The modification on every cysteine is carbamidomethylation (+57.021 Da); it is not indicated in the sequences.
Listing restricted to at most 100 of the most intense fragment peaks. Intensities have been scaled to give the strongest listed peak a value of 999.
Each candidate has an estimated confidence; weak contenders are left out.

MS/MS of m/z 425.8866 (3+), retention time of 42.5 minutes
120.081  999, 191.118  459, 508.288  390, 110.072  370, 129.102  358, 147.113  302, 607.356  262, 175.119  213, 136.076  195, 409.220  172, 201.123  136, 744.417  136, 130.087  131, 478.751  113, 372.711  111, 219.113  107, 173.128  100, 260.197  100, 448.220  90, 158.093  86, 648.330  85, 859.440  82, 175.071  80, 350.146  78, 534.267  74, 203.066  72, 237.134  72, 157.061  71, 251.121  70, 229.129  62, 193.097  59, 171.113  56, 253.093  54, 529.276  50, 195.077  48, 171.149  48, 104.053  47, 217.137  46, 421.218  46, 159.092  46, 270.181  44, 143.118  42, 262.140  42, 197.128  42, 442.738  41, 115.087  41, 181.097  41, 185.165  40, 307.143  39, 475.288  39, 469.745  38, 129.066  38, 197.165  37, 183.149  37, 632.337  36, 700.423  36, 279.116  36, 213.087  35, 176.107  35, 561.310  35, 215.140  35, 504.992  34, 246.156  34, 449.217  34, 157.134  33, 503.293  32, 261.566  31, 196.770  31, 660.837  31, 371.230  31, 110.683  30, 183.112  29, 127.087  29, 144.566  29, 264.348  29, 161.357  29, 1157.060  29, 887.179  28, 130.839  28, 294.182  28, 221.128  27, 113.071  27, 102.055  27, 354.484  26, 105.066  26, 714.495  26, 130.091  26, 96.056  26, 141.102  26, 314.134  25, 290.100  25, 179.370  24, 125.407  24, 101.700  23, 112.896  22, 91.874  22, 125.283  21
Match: AFTPDHVVYAR
Match confidence: firm
Mass error: -2.2 ppm; Share of listed intensity explained: 54%; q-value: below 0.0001; From protein: Caveolae associated protein 1 (LOC127373069, A0A8C4DUK3); Species: Dicentrarchus labrax; Measured neutral mass: 1274.638 Da
Peak annotations: y1 = 175.119 | y2 = 246.156 | y3 = 409.220 | y4 = 508.288 | y5 = 607.356 | y6 = 744.417 | y6(2+) = 372.711 | y7 = 859.440 | y8(2+) = 478.751 | y9(2+) = 529.276 | b2 = 219.113 | y1-NH3 = 158.093 | y2-NH3 = 229.129 | y7-H2O(2+) = 421.218 | y8-H2O(2+) = 469.745 | a2 = 191.118 | int. PD = 213.087 | int. HV = 237.134 | int. DH = 253.093 | int. TPD = 314.134 | int. PDH = 350.146 | int. PDHV = 449.217 | H immonium = 110.072 | F immonium = 120.081 | Y immonium = 136.076

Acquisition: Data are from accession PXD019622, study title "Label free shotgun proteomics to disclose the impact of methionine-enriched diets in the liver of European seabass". Organism(s): Dicentrarchus labrax. The sample: material: liver; time: 85 days of feeding. Digestion protease: trypsin. Which instrument? Q Exactive.